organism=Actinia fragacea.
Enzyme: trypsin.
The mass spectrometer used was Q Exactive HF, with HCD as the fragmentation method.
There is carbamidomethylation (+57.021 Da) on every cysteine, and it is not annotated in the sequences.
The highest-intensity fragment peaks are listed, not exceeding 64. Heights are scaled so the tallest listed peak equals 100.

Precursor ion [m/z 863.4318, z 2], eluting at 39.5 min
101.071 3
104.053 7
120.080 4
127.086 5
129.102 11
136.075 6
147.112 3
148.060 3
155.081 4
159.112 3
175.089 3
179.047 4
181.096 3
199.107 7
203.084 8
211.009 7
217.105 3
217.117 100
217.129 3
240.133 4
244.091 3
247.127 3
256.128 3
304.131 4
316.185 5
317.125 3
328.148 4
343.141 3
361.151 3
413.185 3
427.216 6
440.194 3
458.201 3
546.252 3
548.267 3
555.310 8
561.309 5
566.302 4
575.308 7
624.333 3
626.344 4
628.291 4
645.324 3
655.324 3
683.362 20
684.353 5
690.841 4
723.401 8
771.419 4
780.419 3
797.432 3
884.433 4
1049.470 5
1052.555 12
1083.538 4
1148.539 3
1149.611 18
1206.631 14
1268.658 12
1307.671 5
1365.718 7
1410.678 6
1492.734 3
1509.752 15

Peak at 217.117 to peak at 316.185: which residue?
Subtraction gives 99.068, which matches the residue mass of valine (V) (99.068).

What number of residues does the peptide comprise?
Number of residues: 17.

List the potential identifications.
MATGPPGTLEKPTEVPT
Probability: 90%

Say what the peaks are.
104.053 = Imm-M; 127.086 = int(GP-CO); 155.081 = int(GP); 175.089 = a2; 199.107 = y2-H2O; 203.084 = b2; 217.117 = y2; 256.128 = int(TGP); 304.131 = b3; 316.185 = y3; 328.148 = int(PTE); 343.141 = b4-H2O; 361.151 = b4; 427.216 = y4-H2O; 440.194 = b5-H2O; 458.201 = b5; 626.344 = int(PGTLEK); 683.362 = y13(2+); 771.419 = y7; 1083.538 = b11; 1268.658 = y12; 1365.718 = y13; 1410.678 = b14; 1492.734 = b15-NH3; 1509.752 = b15